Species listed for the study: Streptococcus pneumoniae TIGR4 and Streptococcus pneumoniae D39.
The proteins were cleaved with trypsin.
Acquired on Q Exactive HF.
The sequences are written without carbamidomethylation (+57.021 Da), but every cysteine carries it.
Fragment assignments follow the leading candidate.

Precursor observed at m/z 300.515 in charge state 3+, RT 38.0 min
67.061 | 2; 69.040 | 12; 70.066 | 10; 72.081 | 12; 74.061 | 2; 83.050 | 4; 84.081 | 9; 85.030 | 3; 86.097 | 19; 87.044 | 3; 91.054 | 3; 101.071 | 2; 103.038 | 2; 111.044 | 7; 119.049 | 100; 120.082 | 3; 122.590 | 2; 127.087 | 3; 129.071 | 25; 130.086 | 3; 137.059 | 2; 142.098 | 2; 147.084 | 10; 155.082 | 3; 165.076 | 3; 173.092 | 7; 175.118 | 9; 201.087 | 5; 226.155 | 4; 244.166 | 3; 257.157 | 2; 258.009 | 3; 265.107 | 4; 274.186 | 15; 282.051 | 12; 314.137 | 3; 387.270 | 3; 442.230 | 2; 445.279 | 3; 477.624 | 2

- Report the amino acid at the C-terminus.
  R, that is, arginine.

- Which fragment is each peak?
  175.118 [y1 +R], 274.186 [y2 +V], 387.270 [y3 +I], 226.155 [b2 +KP], 442.230 [b4 +TD], 257.157 [y2-NH3], 70.066 [imm P], 72.081 [imm V], 74.061 [imm T], 84.081 [imm K-NH3], 86.097 [imm L/I]

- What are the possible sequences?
  KPTDAIVR
Estimated probability: 98%

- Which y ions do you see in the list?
  y1, y2 and y3.

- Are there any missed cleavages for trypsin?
  There are none.